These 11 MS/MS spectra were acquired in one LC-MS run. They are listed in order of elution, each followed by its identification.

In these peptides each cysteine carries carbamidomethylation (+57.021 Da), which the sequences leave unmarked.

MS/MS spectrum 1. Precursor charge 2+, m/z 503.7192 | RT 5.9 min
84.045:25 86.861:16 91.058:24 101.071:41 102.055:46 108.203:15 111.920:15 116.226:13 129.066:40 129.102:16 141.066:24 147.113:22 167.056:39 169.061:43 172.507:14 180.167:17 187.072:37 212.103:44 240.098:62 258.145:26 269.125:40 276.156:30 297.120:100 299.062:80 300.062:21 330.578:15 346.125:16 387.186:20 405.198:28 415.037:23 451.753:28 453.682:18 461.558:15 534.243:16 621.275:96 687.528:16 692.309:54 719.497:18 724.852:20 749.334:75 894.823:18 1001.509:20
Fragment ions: 297.12: b4-H2O, 621.28: y5, 749.33: y7, 240.10: b3-H2O, 692.31: y6, 102.06: a1, 169.06: b2-H2O, 101.07: internal GA-CO, 129.07: internal GA, 187.07: b2, 276.16: y2, 405.20: y3, 258.15: y2-H2O, 84.05: imm E-H2O, 147.11: y1, 387.19: y3-H2O, 534.24: y4, 129.10: y1-H2O, 346.13: internal SEE
Assignment: EGAGASEEEK - secure, 99%

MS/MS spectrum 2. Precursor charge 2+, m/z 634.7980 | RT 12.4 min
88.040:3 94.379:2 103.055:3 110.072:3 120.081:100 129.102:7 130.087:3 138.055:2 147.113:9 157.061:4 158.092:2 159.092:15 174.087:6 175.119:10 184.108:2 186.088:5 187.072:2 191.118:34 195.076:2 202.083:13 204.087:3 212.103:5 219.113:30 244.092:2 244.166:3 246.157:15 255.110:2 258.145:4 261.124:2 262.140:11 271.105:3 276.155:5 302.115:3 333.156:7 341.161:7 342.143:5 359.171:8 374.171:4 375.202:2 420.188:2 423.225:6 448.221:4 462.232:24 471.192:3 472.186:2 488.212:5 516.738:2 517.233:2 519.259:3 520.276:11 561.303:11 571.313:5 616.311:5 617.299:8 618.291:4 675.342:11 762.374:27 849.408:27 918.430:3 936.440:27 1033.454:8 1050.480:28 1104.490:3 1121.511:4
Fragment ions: 120.08: imm F, 191.12: a2, 219.11: b2, 1050.48: y10, 849.41: y8, 762.37: y7, 936.44: y9, 462.23: y4, 246.16: y2, 202.08: internal NS, 675.34: y6, 561.30: y5, 175.12: y1, 1033.45: y10-NH3, 333.16: b3, 174.09: internal NS-CO, 186.09: internal AN, 1121.51: y11, 918.43: y9-H2O, 1104.49: y11-NH3, 420.19: b4, 375.20: y3, 158.09: y1-NH3, 517.23: y10-NH3^2, 516.74: y10-H2O^2
Assignment: FANSSSNVSEAR - secure, 99%

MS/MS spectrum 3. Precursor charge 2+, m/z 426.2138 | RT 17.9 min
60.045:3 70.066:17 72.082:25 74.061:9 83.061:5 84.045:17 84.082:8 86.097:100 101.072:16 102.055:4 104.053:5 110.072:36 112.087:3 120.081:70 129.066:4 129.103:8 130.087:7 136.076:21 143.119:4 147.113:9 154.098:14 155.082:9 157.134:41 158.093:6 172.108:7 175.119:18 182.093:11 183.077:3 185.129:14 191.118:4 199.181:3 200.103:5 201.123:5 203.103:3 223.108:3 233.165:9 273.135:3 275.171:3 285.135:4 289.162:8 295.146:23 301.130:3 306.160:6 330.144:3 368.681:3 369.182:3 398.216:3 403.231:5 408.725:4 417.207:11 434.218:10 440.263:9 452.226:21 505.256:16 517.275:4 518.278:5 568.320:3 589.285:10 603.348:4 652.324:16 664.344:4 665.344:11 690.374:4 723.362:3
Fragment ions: 120.08: imm F, 175.12: y1, 84.05: imm Q-NH3, 505.26: y4, 652.32: y5, 101.07: a1, 182.09: b2-H2O, 417.21: precursor-H2O^2, 434.22: y3, 172.11: a2, 158.09: y1-NH3, 306.16: y2, 104.05: imm M, 200.10: b2, 112.09: imm R-NH3, 183.08: b2-NH3, 330.14: b3-NH3, 723.36: y6
Assignment: QAFAQMR - secure, 99%

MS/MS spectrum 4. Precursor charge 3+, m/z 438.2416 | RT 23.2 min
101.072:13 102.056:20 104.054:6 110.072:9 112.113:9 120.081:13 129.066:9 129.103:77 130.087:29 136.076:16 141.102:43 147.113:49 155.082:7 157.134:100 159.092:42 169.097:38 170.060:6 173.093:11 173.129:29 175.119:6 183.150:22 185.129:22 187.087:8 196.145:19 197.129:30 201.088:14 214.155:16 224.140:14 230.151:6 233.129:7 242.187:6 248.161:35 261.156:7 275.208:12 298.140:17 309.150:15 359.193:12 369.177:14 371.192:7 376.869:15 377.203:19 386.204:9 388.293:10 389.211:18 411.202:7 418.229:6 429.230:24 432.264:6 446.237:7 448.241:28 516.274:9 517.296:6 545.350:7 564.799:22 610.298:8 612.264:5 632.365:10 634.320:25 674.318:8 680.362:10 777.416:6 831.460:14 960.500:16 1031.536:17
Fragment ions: 157.13: a2, 129.10: y1-H2O, 147.11: y1, 130.09: y1-NH3, 185.13: b2, 564.80: y10^2, 102.06: imm E, 377.20: y10^3 M+1, 298.14: internal PAE, 1031.54: y9, 960.50: y8, 376.87: y10^3, 369.18: internal PAEA, 831.46: y7, 101.07: imm Q, 275.21: y2, 632.37: y5, 388.29: y3, 516.27: y9^2, 612.26: internal PAEAQD
Assignment: ALPAEAQDELKK - secure, 99%

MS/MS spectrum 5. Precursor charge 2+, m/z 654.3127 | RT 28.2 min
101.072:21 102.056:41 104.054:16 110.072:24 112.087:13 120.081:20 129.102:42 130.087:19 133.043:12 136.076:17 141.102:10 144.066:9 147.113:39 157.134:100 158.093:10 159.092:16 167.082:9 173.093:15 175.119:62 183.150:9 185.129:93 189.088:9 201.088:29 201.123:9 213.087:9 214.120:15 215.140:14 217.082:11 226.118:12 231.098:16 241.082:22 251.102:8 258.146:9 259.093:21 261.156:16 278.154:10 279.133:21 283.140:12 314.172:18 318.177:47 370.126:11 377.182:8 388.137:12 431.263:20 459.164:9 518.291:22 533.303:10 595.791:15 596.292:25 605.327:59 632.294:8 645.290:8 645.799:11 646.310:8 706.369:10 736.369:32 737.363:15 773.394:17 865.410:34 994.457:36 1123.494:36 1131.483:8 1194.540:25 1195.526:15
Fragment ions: 157.13: a2, 185.13: b2, 605.33: y6, 318.18: y3, 129.10: y1-H2O, 102.06: imm E, 147.11: y1, 1123.49: y10, 994.46: y9, 865.41: y8, 736.37: y7, 201.09: internal AE, 1194.54: y11, 518.29: y5, 241.08: internal EE-H2O, 259.09: internal EE, 431.26: y4, 130.09: y1-NH3, 314.17: b3, 104.05: imm M, 231.10: internal EE-CO, 261.16: y2, 173.09: internal AE-CO, 388.14: internal EEE, 370.13: internal EEE-H2O, 645.80: precursor-NH3^2, 258.15: internal SLG, 201.12: internal SL
Assignment: LAEEEMSSLGNK - secure, 99%

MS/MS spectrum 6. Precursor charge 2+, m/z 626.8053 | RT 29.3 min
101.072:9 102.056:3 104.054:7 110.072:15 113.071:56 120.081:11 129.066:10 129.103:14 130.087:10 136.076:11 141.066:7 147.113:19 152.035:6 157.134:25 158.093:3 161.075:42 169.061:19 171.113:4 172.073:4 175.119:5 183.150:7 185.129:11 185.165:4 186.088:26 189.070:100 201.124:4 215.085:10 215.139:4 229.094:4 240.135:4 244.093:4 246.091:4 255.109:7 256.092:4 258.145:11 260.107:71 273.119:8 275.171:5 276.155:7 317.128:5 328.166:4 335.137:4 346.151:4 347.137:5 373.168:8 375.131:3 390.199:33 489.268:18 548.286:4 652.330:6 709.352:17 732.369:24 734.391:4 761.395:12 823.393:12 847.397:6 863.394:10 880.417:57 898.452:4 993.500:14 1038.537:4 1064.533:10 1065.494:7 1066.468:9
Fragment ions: 189.07: b2, 260.11: b3, 880.42: y8, 161.08: a2, 390.20: y3, 157.13: internal AL-CO, 147.11: y1, 489.27: y4, 709.35: y6, 129.10: y1-H2O, 993.50: y9, 823.39: y7, 258.15: y2-H2O, 185.13: internal AL, 136.08: imm Y, 130.09: y1-NH3, 1064.53: y10, 373.17: y3-NH3, 276.16: y2, 104.05: imm M, 652.33: y5, 171.11: internal LG, 335.14: internal NGY, 244.09: internal NE, 229.09: internal GNG, 172.07: internal GN, 102.06: imm E
Assignment: GMALGNGYVNEK - secure, 99%
Likely co-fragmented peptide: GQSMDPSSWQK/2 at m/z 625.78, with 186.09: b2, 273.12: b3, 275.17: y2, 548.29: y4, 732.37: y6, 847.40: y7

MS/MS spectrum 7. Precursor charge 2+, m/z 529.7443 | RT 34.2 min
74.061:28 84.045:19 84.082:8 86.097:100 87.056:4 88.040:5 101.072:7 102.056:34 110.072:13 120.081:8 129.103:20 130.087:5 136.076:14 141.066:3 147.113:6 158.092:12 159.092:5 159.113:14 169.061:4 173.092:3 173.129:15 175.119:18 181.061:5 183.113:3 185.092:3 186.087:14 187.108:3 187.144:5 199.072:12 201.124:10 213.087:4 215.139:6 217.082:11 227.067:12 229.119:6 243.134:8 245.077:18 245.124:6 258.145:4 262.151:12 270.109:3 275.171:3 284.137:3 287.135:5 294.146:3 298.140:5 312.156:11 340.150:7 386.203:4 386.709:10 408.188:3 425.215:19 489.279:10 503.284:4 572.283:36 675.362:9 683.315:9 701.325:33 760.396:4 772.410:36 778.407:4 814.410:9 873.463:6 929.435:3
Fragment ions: 86.10: imm L/I, 572.28: y4, 102.06: a1, 701.33: y5, 84.05: imm E-H2O, 425.22: y3, 175.12: y1, 245.08: b2, 136.08: imm Y, 158.09: y1-NH3, 227.07: b2-H2O, 262.15: y2, 217.08: a2, 201.12: internal DI-CO, 683.32: y5-H2O, 814.41: y6, 243.13: internal IE, 120.08: imm F, 340.15: b3-H2O, 245.12: y2-NH3, 215.14: internal IE-CO, 229.12: internal DI, 88.04: imm D, 408.19: y3-NH3, 929.44: y7
Assignment: EDIEFYSR - secure, 99%

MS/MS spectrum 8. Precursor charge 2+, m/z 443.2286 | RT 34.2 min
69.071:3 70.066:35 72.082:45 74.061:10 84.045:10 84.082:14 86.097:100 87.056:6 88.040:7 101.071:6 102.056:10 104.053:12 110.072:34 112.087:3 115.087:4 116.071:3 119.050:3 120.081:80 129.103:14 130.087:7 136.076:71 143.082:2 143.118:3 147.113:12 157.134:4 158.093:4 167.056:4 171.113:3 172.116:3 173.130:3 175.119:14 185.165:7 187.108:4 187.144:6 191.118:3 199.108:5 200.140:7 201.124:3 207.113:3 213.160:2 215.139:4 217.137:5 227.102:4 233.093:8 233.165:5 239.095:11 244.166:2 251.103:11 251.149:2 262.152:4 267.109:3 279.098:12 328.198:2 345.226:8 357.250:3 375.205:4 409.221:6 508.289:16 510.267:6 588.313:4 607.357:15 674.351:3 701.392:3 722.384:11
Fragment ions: 86.10: imm L/I, 136.08: imm Y, 72.08: imm V, 508.29: y4, 607.36: y5, 175.12: y1, 279.10: b2, 722.38: y6, 251.10: a2, 345.23: y3, 88.04: imm D, 158.09: y1-NH3, 143.12: internal GL-CO, 171.11: internal GL, 112.09: imm R-NH3, 328.20: y3-NH3
Assignment: YDVYGLR - secure, 99%

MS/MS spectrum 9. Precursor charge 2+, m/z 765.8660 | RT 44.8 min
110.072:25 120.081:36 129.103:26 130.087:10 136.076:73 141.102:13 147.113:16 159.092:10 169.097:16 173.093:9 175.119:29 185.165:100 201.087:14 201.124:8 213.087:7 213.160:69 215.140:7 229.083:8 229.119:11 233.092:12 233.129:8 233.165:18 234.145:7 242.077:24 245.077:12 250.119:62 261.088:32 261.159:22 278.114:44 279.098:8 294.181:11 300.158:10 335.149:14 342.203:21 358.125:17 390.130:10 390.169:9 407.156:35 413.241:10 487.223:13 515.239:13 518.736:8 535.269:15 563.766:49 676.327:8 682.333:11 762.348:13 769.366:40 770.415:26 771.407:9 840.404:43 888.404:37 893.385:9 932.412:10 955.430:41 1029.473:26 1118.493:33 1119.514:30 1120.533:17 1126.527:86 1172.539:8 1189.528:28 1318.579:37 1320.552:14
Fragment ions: 185.17: a2, 136.08: imm Y, 213.16: b2, 840.40: y7, 955.43: y8, 769.37: y6, 1318.58: y11, 120.08: imm F, 1118.49: y9, 175.12: y1, 1189.53: y10, 342.20: b3, 535.27: y4, 335.15: y2, 682.33: y5, 300.16: internal VEA, 413.24: b4
Assignment: LVEAYDASFTVCR - secure, 99%

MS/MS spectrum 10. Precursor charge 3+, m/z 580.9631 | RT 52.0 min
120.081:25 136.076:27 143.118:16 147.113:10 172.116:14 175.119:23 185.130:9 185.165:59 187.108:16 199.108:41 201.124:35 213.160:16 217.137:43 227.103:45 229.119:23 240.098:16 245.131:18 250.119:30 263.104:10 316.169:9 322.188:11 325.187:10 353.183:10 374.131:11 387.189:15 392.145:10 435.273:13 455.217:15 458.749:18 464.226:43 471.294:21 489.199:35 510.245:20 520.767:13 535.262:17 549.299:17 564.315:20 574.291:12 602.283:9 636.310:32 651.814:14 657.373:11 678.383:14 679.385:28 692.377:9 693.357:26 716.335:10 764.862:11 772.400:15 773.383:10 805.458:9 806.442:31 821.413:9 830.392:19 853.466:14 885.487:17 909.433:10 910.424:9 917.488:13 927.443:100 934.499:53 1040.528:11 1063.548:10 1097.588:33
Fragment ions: 927.44: y8, 185.17: a2, 464.23: y8^2, 489.20: internal PEFD, 636.31: y5, 120.08: imm F, 175.12: y1, 510.25: y13^3, 830.39: y7, 535.26: y4, 213.16: b2, 455.22: y8-H2O^2, 387.19: y6^2, 651.81: y11^2, 520.77: y9^2, 764.86: y13^2, 1040.53: y9, 716.34: y12^2, 392.15: internal EFD, 909.43: y8-H2O, 602.28: internal PEFDL, 910.42: y8-NH3
Assignment: VIPEFDLPGHTSSWR - secure, 99%
Likely co-fragmented peptide: VEQLEEIFR/2 at m/z 581.81, with 229.12: b2, 322.19: y2, 435.27: y3, 564.32: y4, 693.36: y5, 806.44: y6, 934.50: y7, 1063.55: y8

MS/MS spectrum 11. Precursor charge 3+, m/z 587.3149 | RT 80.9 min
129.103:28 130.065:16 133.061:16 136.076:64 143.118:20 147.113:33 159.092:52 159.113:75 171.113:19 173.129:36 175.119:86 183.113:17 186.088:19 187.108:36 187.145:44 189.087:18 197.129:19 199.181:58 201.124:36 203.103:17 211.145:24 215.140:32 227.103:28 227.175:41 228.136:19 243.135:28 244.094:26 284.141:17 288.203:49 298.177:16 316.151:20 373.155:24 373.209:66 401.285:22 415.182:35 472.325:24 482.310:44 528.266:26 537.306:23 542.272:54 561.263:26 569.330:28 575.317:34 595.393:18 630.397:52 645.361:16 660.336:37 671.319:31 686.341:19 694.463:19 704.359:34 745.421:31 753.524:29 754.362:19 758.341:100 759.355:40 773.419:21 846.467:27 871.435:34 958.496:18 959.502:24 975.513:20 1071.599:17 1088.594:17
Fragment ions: 175.12: y1, 159.11: a2, 373.21: y7^2, 630.40: y6, 159.09: imm W, 288.20: y2, 187.11: b2, 745.42: y7, 846.47: y8, 472.33: y4, 401.29: y3, 975.51: y9, 1088.59: y10
Assignment: SVADWILETDGTALLR - secure, 99%

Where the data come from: Peptides were generated by digestion with trypsin. How were the ions fragmented? By HCD.